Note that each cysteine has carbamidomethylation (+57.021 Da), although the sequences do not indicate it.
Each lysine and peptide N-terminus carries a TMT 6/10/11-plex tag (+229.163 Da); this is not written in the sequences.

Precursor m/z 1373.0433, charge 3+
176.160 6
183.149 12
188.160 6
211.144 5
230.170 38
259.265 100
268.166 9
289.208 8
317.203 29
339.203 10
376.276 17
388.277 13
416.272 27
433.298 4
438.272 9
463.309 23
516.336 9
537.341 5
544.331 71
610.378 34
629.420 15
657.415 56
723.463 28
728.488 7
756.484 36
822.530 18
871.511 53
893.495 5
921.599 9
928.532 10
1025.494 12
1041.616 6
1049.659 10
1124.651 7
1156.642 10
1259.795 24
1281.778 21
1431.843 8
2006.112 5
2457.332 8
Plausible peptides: none found

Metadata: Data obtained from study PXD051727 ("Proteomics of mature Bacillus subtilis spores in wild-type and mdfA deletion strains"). Material from Bacillus subtilis PY79 was analysed. The digesting enzyme was trypsin. Run on Orbitrap Fusion.